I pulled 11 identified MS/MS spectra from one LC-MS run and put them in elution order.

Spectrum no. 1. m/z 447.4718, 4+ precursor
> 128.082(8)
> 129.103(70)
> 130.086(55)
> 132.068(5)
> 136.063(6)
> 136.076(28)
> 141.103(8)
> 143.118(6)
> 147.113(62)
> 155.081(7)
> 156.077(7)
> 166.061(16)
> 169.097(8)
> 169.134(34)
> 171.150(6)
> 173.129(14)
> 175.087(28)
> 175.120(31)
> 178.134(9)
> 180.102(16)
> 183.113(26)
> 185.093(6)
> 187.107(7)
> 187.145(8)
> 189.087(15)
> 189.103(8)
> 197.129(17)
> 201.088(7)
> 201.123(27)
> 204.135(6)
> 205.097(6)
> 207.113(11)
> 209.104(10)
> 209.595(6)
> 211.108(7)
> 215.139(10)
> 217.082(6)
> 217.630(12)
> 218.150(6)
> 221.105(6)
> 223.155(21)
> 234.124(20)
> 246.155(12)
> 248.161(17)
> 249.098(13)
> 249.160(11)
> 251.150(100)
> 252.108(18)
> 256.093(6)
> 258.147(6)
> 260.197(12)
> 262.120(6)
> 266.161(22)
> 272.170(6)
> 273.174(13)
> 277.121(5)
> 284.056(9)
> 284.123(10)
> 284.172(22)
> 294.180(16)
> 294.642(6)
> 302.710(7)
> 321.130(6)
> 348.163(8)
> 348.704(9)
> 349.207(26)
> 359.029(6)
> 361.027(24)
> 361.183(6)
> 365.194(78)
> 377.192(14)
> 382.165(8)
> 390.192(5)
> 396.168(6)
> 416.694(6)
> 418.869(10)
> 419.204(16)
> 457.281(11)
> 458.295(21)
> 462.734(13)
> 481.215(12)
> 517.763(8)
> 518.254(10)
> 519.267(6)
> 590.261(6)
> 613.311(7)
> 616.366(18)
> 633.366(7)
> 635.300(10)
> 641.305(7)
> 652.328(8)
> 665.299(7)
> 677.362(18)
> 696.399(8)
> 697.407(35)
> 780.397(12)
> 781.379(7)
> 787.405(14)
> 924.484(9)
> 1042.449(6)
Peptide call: LHNPGSEQHFENIHK (very high)
Modified residues: none; Intensity explained: 33%; Organism: Caenorhabditis elegans; Order not fixed by the main ion series: L1-H2, P4-G5, S6-Q8, F10-I13
Ions assigned:
* 251.150 = b2
* 365.194 = b3
* 129.103 = y1-H2O
* 147.113 = y1
* 130.086 = y1-NH3
* 284.172 = y2
* 266.161 = y2-H2O
* 223.155 = a2
* 787.405 = y6
* 462.734 = y7++
* 518.254 = y8-NH3++
* 517.763 = y8-H2O++
* 348.163 = b3-NH3
* 519.267 = b5

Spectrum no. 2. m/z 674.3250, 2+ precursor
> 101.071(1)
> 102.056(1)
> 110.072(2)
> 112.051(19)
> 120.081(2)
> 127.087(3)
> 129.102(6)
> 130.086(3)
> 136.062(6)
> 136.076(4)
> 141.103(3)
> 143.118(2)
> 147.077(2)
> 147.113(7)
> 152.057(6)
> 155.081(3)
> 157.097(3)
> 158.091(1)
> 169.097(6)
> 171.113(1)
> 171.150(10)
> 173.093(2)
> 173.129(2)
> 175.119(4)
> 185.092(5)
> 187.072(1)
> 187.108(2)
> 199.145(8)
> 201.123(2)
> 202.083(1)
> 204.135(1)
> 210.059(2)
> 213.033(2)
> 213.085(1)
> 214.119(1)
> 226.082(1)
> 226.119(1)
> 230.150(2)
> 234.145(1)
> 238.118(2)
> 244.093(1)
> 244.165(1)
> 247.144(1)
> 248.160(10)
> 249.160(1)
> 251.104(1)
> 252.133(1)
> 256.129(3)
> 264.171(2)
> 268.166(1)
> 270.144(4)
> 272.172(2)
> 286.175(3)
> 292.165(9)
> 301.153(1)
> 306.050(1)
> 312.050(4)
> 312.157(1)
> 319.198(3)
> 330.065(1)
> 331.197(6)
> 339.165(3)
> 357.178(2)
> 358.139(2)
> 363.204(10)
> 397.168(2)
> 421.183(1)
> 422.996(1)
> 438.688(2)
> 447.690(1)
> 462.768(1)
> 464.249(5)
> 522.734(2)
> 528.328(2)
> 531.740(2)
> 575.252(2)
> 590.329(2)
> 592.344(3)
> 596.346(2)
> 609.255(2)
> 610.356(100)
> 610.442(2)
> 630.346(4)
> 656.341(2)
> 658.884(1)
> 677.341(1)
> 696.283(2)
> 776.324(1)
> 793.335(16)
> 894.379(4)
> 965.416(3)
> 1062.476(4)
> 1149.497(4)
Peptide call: VVSPATPSGMNC[+57.0215]K (very high)
Modified residues: carbamidomethylation on C12; Intensity explained: 25%; Organism: Caenorhabditis elegans; Order not fixed by the main ion series: G9-M10, N11-C12
Ions assigned:
* 793.335 = y7
* 171.150 = a2
* 199.145 = b2
* 147.113 = y1
* 129.102 = y1-H2O
* 1062.476 = y10
* 270.144 = int(PAT)
* 1149.497 = y11
* 894.379 = y8
* 256.129 = int(SPA)
* 965.416 = y9
* 286.175 = b3
* 130.086 = y1-NH3
* 357.178 = int(SPAT)
* 531.740 = y10++
* 696.283 = y6
* 522.734 = y10-H2O++
* 397.168 = y7++
* 609.255 = y5
* 238.118 = int(SPA-H2O)
* 438.688 = y8-H2O++
* 575.252 = y11++
* 268.166 = b3-H2O
* 252.133 = int(PAT-H2O)
* 421.183 = y3
* 447.690 = y8++

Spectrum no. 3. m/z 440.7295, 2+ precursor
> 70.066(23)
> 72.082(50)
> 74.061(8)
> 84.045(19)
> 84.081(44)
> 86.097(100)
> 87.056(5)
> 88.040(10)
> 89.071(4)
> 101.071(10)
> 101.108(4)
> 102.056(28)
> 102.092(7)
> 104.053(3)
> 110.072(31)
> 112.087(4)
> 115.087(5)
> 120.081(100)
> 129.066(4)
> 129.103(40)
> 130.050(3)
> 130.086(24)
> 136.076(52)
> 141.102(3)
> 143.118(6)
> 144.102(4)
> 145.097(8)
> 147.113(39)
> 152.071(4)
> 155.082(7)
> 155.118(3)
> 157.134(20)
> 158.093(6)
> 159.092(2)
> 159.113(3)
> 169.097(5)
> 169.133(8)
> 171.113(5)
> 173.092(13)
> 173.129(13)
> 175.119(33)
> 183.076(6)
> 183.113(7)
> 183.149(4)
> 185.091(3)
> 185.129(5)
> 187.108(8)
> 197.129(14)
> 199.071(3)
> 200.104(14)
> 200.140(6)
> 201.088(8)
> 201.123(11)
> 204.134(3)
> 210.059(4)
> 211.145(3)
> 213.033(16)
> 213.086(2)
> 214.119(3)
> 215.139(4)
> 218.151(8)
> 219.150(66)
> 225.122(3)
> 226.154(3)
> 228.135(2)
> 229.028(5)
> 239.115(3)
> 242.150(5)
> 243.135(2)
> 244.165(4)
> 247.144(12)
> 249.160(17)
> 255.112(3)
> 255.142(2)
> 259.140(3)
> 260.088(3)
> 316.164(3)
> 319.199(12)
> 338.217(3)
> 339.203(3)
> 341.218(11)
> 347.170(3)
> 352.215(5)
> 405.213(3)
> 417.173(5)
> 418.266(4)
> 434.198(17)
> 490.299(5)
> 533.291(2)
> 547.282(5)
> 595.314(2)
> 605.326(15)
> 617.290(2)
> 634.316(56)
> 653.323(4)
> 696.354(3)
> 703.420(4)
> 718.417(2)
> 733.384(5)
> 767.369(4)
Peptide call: FVSISGDR (very high)
Modified residues: none; Intensity explained: 40%; Organism: Caenorhabditis elegans; Order not fixed by the main ion series: G6-D7
Ions assigned:
* 120.081 = Imm-F
* 86.097 = Imm-L/I
* 219.150 = a2
* 634.316 = y6
* 72.082 = Imm-V
* 175.119 = y1
* 434.198 = y4
* 247.144 = b2
* 88.040 = Imm-D
* 158.093 = y1-NH3
* 417.173 = y4-NH3
* 547.282 = y5
* 733.384 = y7
* 112.087 = Imm-R-NH3
* 316.164 = b3-H2O
* 260.088 = int(SGD)
* 347.170 = y3
* 617.290 = y6-NH3

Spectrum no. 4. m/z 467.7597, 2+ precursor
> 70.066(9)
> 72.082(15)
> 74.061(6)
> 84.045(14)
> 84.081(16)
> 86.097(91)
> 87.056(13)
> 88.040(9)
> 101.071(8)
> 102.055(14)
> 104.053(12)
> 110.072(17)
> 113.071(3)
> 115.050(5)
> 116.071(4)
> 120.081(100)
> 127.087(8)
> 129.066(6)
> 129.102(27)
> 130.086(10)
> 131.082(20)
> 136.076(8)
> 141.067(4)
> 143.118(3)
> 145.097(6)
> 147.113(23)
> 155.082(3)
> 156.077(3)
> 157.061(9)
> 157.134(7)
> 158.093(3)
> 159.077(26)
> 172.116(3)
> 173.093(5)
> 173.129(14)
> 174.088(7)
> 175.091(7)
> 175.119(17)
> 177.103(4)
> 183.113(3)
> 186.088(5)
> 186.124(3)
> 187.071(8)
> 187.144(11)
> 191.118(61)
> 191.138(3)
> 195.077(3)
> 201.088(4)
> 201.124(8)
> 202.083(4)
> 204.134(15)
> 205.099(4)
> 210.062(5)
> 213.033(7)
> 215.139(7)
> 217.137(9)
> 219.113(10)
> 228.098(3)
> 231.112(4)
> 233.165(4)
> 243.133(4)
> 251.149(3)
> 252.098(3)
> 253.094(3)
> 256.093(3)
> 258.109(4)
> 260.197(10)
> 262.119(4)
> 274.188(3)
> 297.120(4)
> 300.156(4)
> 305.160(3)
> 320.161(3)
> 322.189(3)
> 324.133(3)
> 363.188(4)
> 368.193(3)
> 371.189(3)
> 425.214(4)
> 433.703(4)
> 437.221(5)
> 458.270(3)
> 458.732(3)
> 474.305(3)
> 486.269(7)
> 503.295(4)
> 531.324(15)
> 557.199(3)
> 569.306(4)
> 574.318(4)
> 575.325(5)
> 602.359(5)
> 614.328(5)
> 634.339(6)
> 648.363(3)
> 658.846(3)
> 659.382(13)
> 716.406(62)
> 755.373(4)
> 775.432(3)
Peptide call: AFGGAGTVVR (very high)
Modified residues: none; Intensity explained: 33%; Organism: Caenorhabditis elegans; Order not fixed by the main ion series: A1-F2, T7-V8
Ions assigned:
* 120.081 = Imm-F
* 716.406 = y8
* 191.118 = a2
* 175.119 = y1
* 531.324 = y5
* 72.082 = Imm-V
* 659.382 = y7
* 219.113 = b2
* 74.061 = Imm-T
* 602.359 = y6
* 186.088 = int(GGA)
* 262.119 = int(FGG)
* 474.305 = y4
* 274.188 = y2
* 158.093 = y1-NH3

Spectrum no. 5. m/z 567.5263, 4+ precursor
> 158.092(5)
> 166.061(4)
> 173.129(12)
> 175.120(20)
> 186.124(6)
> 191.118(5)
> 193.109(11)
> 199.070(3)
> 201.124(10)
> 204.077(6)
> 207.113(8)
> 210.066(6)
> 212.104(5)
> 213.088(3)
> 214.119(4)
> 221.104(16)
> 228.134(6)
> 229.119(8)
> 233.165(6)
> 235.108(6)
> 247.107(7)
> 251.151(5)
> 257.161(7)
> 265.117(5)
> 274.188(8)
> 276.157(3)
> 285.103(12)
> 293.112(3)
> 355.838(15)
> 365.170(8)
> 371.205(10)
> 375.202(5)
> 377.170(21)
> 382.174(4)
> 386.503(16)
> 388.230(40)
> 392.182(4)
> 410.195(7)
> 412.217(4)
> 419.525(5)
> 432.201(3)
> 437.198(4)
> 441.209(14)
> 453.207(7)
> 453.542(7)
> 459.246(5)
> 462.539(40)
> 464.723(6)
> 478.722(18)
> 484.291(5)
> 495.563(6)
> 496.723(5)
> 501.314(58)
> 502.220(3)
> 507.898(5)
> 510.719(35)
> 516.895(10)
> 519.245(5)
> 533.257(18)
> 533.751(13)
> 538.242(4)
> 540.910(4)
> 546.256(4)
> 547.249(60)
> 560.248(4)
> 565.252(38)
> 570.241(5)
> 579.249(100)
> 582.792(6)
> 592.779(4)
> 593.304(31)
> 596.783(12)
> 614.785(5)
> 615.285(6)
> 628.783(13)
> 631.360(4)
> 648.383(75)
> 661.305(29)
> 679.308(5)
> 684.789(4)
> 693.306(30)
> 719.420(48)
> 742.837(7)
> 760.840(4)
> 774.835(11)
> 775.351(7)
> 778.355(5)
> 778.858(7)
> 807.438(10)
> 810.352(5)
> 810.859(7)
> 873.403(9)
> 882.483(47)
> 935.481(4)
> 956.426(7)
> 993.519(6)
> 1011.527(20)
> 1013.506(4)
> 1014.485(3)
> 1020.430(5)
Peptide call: HM[+15.9949]SHERPEHVEYAFLNVR (very high)
Modified residues: oxidation on M2; Intensity explained: 59%; Organism: Caenorhabditis elegans; Order not fixed by the main ion series: S3-E8
Ions assigned:
* 579.249 = b9++
* 648.383 = y5
* 501.314 = y4
* 719.420 = y6
* 882.483 = y7
* 388.230 = y3
* 462.539 = b11+++
* 510.719 = b8++
* 693.306 = b11++
* 175.120 = y1
* 1011.527 = y8
* 533.257 = y17++++
* 386.503 = b9+++
* 221.104 = b2-CH4SO
* 628.783 = b10++
* 285.103 = b2
* 774.835 = b12++
* 201.124 = int(VE-CO)
* 516.895 = b12+++
* 371.205 = y3-NH3
* 207.113 = int(YA-CO)
* 229.119 = int(VE)
* 274.188 = y2
* 257.161 = y2-NH3
* 810.859 = b13++ M+1
* 186.124 = int(NV-CO)
* 993.519 = y8-H2O
* 228.134 = int(LN)
* 235.108 = int(YA)
* 484.291 = y4-NH3
* 419.525 = b10+++
* 1020.430 = b8
* 265.117 = int(EY-CO)
* 570.241 = b9-H2O++
* 810.352 = b13++
* 158.092 = y1-NH3
* 375.202 = int(FLN)
* 392.182 = int(VEY)
* 382.174 = int(YAF)
* 631.360 = y5-NH3
* 214.119 = int(NV)
* 684.789 = b11-NH3++
* 293.112 = int(EY)

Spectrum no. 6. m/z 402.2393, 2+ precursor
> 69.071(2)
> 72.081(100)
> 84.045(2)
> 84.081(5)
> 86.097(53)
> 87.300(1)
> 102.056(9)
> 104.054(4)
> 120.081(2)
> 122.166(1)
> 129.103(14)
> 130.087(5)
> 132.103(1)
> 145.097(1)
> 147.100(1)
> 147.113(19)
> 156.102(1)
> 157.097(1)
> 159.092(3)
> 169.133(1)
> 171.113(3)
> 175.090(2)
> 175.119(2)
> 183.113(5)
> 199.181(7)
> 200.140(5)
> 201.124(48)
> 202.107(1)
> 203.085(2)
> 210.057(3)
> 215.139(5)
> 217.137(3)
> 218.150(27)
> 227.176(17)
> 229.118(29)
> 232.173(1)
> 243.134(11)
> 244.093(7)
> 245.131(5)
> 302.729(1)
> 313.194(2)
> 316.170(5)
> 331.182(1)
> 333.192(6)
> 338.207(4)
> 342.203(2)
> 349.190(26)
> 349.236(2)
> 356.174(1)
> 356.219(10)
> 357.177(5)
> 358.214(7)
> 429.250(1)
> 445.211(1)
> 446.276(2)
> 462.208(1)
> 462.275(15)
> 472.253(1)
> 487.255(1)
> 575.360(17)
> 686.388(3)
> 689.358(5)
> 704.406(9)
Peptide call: VEILMAK (very high)
Modified residues: none; Intensity explained: 87%; Organism: Caenorhabditis elegans; Order not fixed by the main ion series: none
Ions assigned:
* 72.081 = Imm-V
* 86.097 = Imm-L/I
* 201.124 = a2
* 229.118 = b2
* 218.150 = y2
* 349.190 = y3
* 147.113 = y1
* 227.176 = int(IL)
* 575.360 = y5
* 462.275 = y4
* 129.103 = y1-H2O
* 243.134 = int(EI)
* 356.219 = int(EIL)
* 704.406 = y6
* 102.056 = Imm-E
* 199.181 = int(IL-CO)
* 358.214 = int(ILM)
* 215.139 = int(EI-CO)
* 130.087 = y1-NH3
* 84.081 = Imm-K-NH3
* 200.140 = y2-H2O
* 316.170 = int(LMA)
* 245.131 = int(LM)
* 338.207 = int(EIL-H2O)
* 104.054 = Imm-M
* 217.137 = int(LM-CO)
* 686.388 = y6-H2O
* 203.085 = int(MA)
* 342.203 = b3
* 84.045 = Imm-E-H2O
* 175.090 = int(MA-CO)
* 429.250 = int(ILMA)
* 331.182 = y3-H2O

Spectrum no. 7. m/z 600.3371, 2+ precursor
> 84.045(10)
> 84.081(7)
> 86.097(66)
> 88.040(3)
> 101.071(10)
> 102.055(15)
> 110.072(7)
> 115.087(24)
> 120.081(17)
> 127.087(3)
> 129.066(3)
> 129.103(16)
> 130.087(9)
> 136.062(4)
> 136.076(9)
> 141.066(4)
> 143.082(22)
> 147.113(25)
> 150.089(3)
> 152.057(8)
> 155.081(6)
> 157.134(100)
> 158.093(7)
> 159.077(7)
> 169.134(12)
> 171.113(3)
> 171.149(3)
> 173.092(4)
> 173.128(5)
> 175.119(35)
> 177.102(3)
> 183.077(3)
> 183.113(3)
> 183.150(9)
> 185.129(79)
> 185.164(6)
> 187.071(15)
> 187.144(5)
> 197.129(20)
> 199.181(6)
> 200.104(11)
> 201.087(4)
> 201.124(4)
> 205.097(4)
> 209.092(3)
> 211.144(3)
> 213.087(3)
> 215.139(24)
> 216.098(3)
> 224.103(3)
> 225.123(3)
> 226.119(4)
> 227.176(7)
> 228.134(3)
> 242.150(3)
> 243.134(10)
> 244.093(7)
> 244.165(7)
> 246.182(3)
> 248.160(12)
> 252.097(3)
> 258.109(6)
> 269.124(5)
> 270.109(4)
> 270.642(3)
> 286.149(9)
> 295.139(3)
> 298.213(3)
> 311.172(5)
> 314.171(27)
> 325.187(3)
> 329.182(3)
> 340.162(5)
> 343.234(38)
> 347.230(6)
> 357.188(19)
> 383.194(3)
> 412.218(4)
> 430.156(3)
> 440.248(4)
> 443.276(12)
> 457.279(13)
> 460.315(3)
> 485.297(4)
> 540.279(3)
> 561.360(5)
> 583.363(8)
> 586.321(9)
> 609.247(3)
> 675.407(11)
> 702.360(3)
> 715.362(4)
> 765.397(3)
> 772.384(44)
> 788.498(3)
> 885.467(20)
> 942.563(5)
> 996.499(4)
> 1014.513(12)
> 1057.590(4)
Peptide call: AADGPINTIVTK (very high)
Modified residues: none; Intensity explained: 25%; Organism: Caenorhabditis elegans; Order not fixed by the main ion series: none
Ions assigned:
* 86.097 = Imm-L/I
* 147.113 = y1
* 115.087 = a2
* 143.082 = b2
* 129.103 = y1-H2O
* 248.160 = y2
* 443.276 = y8++
* 675.407 = y6
* 130.087 = y1-NH3
* 244.093 = int(ADG)
* 84.081 = Imm-K-NH3
* 347.230 = y3
* 258.109 = b3
* 311.172 = int(INT-H2O)
* 561.360 = y5
* 942.563 = y9
* 1057.590 = y10
* 270.109 = int(DGP)
* 329.182 = int(INT)
* 383.194 = int(DGPI)
* 88.040 = Imm-D
* 325.187 = int(PIN)
* 460.315 = y4
* 788.498 = y7

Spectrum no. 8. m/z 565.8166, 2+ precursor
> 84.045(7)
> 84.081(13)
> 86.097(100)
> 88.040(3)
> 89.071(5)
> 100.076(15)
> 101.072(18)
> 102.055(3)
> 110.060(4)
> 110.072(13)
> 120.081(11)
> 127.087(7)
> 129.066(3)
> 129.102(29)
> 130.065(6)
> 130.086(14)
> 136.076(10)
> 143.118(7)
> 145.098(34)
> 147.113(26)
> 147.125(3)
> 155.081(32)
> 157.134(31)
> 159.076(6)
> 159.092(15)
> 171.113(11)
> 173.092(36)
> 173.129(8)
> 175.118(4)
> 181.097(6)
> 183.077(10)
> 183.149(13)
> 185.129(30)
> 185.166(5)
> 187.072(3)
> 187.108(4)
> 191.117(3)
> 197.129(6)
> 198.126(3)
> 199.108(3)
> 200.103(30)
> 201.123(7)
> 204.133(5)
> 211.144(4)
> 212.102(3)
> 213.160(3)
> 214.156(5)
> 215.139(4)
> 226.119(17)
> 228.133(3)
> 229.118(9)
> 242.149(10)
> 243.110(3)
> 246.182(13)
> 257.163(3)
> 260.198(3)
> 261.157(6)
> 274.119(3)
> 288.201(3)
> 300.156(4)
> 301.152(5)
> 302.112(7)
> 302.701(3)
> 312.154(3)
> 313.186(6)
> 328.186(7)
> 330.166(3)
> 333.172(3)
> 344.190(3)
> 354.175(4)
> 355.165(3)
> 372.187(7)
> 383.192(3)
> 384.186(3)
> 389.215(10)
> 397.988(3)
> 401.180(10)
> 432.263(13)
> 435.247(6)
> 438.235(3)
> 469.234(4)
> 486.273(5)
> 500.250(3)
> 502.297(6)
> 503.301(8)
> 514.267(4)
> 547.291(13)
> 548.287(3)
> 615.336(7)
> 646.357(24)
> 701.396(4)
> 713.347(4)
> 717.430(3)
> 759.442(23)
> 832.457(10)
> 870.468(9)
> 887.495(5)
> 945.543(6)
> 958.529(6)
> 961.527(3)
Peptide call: ATAQIVDWVK (very high)
Modified residues: none; Intensity explained: 60%; Organism: Caenorhabditis elegans; Order not fixed by the main ion series: A1-T2
Ions assigned:
* 86.097 = Imm-L/I
* 173.092 = b2
* 145.098 = a2
* 155.081 = b2-H2O
* 200.103 = int(AQ)
* 129.102 = y1-H2O
* 147.113 = y1
* 646.357 = y5
* 759.442 = y6
* 101.072 = Imm-Q
* 226.119 = b3-H2O
* 159.092 = Imm-W
* 130.086 = y1-NH3
* 432.263 = y3
* 547.291 = y4
* 246.182 = y2
* 84.081 = Imm-K-NH3
* 401.180 = int(VDW)
* 242.149 = int(QI)
* 870.468 = y7-NH3
* 84.045 = Imm-Q-NH3
* 302.112 = int(DW)
* 372.187 = b4
* 328.186 = int(IVD)
* 435.247 = y7-H2O++
* 313.186 = int(AQI)
* 958.529 = y8
* 887.495 = y7
* 185.166 = int(IV-CO)
* 301.152 = int(TAQ)
* 214.156 = int(QI-CO)
* 354.175 = b4-H2O
* 514.267 = int(IVDW)
* 213.160 = int(IV)
* 500.250 = int(VDWV)
* 344.190 = a4
* 274.119 = int(DW-CO)
* 88.040 = Imm-D
* 355.165 = b4-NH3

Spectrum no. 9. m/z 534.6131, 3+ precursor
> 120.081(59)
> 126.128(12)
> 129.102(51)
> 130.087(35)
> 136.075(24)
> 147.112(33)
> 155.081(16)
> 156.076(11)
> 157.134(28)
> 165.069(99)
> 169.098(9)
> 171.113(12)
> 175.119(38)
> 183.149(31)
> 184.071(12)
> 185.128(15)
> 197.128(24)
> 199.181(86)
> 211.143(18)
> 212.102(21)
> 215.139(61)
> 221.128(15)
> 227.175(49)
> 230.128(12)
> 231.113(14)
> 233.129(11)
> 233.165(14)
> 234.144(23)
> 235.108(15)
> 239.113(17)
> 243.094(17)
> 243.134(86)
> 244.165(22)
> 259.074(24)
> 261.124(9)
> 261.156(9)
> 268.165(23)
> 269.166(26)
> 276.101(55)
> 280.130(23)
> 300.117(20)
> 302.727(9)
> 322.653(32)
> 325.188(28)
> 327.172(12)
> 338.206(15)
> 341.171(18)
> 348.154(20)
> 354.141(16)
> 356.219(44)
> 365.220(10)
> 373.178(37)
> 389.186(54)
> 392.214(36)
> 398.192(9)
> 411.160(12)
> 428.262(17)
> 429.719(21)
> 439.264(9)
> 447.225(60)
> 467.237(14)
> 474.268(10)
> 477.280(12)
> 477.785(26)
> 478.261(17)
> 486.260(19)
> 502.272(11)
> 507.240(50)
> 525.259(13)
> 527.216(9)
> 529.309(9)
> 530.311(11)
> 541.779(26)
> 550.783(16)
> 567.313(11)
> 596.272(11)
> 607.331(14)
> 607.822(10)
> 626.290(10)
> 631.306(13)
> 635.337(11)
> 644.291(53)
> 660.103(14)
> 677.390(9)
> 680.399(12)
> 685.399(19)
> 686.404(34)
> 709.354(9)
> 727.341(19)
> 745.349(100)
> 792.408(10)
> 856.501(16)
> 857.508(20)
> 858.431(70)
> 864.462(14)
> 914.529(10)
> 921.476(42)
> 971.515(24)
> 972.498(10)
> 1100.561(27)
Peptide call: M[+15.9949]QLLEIITHDGTSK (very high)
Modified residues: oxidation on M1; Intensity explained: 39%; Order not fixed by the main ion series: M1-Q2, G11-T12
Ions assigned:
* 745.349 = y7
* 858.431 = y8
* 276.101 = b2
* 389.186 = b3
* 129.102 = y1-H2O
* 507.240 = y5
* 356.219 = int(LLE)
* 373.178 = y7++
* 392.214 = y4
* 130.087 = y1-NH3
* 147.112 = y1
* 322.653 = y6++
* 325.188 = b3-CH4SO
* 1100.561 = y10
* 541.779 = y10-H2O++
* 971.515 = y9
* 259.074 = b2-NH3
* 234.144 = y2
* 429.719 = y8++
* 212.102 = b2-CH4SO
* 486.260 = y9++
* 727.341 = y7-H2O
* 354.141 = int(THD)
* 550.783 = y10++
* 338.206 = int(LLE-H2O)
* 607.331 = y11++
* 631.306 = b5
* 680.399 = b6-CH4SO
* 411.160 = int(THDG)
* 567.313 = b5-CH4SO
* 502.272 = b4
* 626.290 = y6-H2O

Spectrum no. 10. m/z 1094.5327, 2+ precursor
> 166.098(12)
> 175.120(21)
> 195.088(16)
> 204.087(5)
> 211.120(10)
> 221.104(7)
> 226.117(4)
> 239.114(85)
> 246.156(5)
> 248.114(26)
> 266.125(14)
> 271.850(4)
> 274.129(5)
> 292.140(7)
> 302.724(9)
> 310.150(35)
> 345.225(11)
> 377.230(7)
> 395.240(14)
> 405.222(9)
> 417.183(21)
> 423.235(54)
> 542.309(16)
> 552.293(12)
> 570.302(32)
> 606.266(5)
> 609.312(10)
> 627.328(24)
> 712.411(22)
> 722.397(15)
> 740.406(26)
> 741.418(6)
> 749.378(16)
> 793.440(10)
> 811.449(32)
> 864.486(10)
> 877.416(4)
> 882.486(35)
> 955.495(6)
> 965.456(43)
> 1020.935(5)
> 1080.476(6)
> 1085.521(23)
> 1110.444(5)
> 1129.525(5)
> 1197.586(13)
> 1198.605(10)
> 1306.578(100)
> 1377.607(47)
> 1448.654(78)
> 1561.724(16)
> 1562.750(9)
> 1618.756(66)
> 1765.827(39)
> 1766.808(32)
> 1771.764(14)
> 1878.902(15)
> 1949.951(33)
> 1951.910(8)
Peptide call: HTALFGIAAPEDSESSTEVAR (very high)
Modified residues: none; Intensity explained: 80%; Organism: Caenorhabditis elegans; Order not fixed by the main ion series: H1-T2, P10-E11, S13-E14, S15-E18
Ions assigned:
* 1306.578 = y12
* 239.114 = b2
* 1448.654 = y14
* 1618.756 = y16
* 423.235 = b4
* 1377.607 = y13
* 965.456 = y9
* 1765.827 = y17
* 310.150 = b3
* 882.486 = b9
* 1949.951 = y19
* 811.449 = b8
* 570.302 = b5
* 740.406 = b7
* 627.328 = b6
* 1085.521 = prec-H2O++
* 712.411 = a7
* 175.120 = y1
* 542.309 = a5
* 749.378 = y7
* 1561.724 = y15
* 722.397 = b7-H2O
* 1878.902 = y18
* 395.240 = a4
* 552.293 = b5-H2O
* 345.225 = y3
* 864.486 = b9-H2O
* 211.120 = a2
* 609.312 = b6-H2O
* 793.440 = b8-H2O
* 405.222 = b4-H2O
* 221.104 = b2-H2O
* 292.140 = b3-H2O
* 1080.476 = y10
* 246.156 = y2

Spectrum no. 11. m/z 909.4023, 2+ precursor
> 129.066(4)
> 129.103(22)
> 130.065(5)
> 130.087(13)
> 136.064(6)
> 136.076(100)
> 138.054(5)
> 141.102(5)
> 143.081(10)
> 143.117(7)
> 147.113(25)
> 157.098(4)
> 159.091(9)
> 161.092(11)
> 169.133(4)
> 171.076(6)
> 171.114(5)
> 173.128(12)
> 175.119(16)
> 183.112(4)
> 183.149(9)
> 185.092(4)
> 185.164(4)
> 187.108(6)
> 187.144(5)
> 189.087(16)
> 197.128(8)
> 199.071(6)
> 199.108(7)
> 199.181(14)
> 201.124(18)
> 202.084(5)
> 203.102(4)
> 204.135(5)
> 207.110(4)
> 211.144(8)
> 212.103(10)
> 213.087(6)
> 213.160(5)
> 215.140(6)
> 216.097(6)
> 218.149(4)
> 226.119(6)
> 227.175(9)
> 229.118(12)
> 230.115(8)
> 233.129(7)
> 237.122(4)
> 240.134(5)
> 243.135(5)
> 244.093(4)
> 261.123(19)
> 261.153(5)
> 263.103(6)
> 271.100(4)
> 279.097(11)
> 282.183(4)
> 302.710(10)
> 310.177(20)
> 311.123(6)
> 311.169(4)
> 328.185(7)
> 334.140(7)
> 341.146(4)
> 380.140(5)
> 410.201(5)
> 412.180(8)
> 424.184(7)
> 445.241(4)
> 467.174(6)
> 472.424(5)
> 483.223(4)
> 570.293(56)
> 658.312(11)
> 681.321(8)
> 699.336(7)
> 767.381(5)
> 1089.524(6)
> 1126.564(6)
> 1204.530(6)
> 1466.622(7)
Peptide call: STYDFDNYLEPYYK (very high)
Modified residues: none; Intensity explained: 43%; Organism: Caenorhabditis elegans; Order not fixed by the main ion series: S1-T2, N7-L9, P11-Y12
Ions assigned:
* 136.076 = Imm-Y
* 570.293 = y4
* 147.113 = y1
* 129.103 = y1-H2O
* 310.177 = y2
* 189.087 = b2
* 130.087 = y1-NH3
* 161.092 = a2
* 681.321 = y5-H2O
* 424.184 = int(PYY)
* 699.336 = y5
* 1466.622 = y11
* 334.140 = b3-H2O
* 171.076 = b2-H2O
* 1204.530 = y9
* 1089.524 = y8
* 467.174 = b4

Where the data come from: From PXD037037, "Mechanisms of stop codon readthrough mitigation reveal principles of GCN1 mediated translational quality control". Organisms in this study: Caenorhabditis elegans and Homo sapiens. For digestion, trypsin was used. The instrument was Q Exactive HF, and the fragmentation method was HCD.